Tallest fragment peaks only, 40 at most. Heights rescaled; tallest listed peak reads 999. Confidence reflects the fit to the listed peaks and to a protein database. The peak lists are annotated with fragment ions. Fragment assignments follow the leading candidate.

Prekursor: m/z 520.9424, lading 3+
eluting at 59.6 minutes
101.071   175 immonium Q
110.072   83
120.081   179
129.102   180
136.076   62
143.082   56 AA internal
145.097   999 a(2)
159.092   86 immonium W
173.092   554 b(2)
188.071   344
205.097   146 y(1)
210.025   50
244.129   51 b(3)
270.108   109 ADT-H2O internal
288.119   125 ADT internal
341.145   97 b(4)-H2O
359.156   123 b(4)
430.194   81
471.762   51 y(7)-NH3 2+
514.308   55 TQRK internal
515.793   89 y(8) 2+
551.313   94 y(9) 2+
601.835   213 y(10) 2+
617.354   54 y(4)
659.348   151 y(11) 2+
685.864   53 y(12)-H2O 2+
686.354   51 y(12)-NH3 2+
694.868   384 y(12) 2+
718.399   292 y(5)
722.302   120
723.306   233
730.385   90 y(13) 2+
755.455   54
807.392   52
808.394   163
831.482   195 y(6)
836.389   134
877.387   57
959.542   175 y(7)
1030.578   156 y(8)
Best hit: TAADTAAQITQRKW (0.99)
Chemical formula: C67H109N21O22
Explained intensity: 72%
Protein's organism: Homo sapiens
Neutral mass: 1559.805 Da
Order taken from the database: Q11-K13

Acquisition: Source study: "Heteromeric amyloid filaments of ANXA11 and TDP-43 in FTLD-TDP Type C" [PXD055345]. Sample from Homo sapiens. Conditions of this sample: material: prefrontal cortex, sarkosyl-insoluble filament extract; clinical group: FTLD-TDP type C; extract: sarkosyl-insoluble, chymotrypsin digest; fraction: 4. The peptides come from proteins digested with chymotrypsin. Acquisition: HCD on Q Exactive Plus.